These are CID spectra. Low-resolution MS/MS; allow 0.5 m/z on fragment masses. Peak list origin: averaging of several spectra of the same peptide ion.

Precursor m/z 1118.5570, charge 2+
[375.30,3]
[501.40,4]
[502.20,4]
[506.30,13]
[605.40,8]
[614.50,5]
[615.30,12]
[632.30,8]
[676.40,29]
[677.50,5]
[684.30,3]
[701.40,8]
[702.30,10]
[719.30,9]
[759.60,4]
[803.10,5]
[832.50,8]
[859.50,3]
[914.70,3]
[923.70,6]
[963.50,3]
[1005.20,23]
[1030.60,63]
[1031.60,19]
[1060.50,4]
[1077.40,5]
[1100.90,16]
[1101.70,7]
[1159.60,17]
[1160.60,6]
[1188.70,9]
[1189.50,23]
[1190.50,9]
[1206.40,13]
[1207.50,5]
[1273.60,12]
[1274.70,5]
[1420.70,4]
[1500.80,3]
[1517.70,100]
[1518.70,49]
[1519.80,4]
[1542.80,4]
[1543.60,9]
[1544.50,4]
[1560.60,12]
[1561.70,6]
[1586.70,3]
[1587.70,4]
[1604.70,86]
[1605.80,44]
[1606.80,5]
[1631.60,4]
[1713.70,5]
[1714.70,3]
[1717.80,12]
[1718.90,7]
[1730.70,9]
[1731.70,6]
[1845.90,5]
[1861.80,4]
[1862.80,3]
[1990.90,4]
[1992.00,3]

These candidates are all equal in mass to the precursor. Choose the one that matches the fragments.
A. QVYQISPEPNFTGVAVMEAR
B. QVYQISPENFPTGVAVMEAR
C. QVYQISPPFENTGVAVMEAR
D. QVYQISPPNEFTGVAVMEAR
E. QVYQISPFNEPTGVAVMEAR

Answer: E

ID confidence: 99%
Fragment ions: y3 375.30, b4-H2O 501.40, b4-NH3 502.20, y4 506.30, y5 605.40, b5-NH3 615.30, b5 632.30, y6 676.40, y6 iso1 677.50, b6-H2O 701.40, b6-NH3 702.30, b6 719.30, y14 2+ 759.60, y15 2+ 803.10, y8 832.50, y16 2+ 859.50, y17 2+ 923.70, b8 963.50, y18 2+ 1005.20, y10 1030.60, y10 iso1 1031.60, b9-NH3 1060.50, b9 1077.40, y11 1159.60, y11 iso1 1160.60, b10-H2O 1188.70, b10-NH3 1189.50, b10-NH3 iso1 1190.50, b10 1206.40, b10 iso1 1207.50, y12 1273.60, y12 iso1 1274.70, y13 1420.70, y14-NH3 1500.80, y14 1517.70, y14 iso1 1518.70, b14-H2O 1542.80, b14-NH3 1543.60, b14-NH3 iso1 1544.50, b14 1560.60, b14 iso1 1561.70, y15-H2O 1586.70, y15-NH3 1587.70, y15 1604.70, y15 iso1 1605.80, b15 1631.60, b16-NH3 1713.70, b16-NH3 iso1 1714.70, y16 1717.80, y16 iso1 1718.90, b16 1730.70, b16 iso1 1731.70, y17 1845.90, b17 1861.80, b17 iso1 1862.80